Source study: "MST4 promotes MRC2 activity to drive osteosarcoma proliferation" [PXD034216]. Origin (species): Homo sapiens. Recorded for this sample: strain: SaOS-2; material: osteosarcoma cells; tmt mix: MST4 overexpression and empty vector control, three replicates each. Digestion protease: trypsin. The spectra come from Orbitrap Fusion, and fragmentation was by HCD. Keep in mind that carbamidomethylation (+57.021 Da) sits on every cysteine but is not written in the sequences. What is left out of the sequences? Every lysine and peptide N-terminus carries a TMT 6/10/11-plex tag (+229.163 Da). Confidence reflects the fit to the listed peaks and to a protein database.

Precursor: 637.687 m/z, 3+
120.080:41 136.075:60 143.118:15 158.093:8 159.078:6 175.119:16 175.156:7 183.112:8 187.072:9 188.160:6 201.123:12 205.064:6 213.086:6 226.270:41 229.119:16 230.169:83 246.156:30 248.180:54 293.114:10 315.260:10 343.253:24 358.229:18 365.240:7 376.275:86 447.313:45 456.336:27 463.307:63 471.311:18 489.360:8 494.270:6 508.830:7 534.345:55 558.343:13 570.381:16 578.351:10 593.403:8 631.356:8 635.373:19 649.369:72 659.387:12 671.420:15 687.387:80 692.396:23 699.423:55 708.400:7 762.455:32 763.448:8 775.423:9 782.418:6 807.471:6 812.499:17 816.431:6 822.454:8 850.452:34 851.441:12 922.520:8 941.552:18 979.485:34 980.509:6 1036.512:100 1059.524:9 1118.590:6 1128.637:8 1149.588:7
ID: QLSEYEGILDASK
Chance of being right: 0.99
Close rivals: -
PTMs: only the fixed ones
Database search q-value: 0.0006
Species: Homo sapiens
Measured neutral mass: 1910.039 Da
Annotation: 136.08 imm(Y); 159.08 int AS; 183.11 int LS-H2O; 187.07 int EG; 201.12 int LS; 229.12 int LD; 230.17 cleaved tag; 293.11 int EY; 358.23 b1; 376.28 y1; 463.31 y2; 471.31 b2; 534.35 y3; 558.34 b3; 631.36 y4-H2O; 649.37 y4; 659.39 a4; 687.39 b4; 762.46 y5; 822.45 a5; 850.45 b5; 979.49 b6; 1036.51 b7; 1149.59 b8